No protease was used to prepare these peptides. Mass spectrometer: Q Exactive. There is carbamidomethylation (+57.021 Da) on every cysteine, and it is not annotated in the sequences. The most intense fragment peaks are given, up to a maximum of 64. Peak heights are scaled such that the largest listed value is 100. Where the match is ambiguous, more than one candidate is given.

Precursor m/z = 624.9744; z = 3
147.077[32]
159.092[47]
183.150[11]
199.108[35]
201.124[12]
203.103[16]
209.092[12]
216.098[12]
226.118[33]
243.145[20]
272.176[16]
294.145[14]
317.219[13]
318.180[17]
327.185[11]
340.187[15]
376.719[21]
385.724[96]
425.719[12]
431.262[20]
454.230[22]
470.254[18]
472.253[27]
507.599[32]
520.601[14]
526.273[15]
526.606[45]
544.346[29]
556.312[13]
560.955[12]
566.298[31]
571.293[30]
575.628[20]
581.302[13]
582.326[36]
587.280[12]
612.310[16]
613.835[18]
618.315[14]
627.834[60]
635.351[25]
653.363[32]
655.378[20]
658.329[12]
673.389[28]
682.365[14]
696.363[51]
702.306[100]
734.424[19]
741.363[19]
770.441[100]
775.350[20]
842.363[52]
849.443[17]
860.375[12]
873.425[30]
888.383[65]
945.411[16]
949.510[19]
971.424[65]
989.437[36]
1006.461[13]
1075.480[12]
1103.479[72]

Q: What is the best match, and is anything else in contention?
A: DDIRSDWTNPEINKAV 99%

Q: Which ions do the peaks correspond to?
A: 702.306 is b6, 770.441 is y7, 385.724 is y7++, 1103.479 is b9, 971.424 is b8-H2O, 888.383 is b7, 159.092 is immonium W, 989.437 is b8, 582.326 is internal PEINK, 653.363 is internal PEINKA, 544.346 is y5, 673.389 is y6, 472.253 is internal DIRS, 454.230 is internal NPEI, 376.719 is y7-H2O++, 243.145 is internal NK, 655.378 is y6-H2O, 431.262 is y4, 340.187 is internal PEI, 294.145 is b5++, 317.219 is y3, 1075.480 is a9, 216.098 is internal TN, 587.280 is b5

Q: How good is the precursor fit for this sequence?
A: Referenced to the computed m/z of 624.9744, the error is 0.0 ppm.

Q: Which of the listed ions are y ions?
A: y3, y4, y5, y6 and y7.

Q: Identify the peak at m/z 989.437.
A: The peak at m/z 989.437 belongs to b8, i.e. the first 8 residues (DDIRSDWT), charge 1+.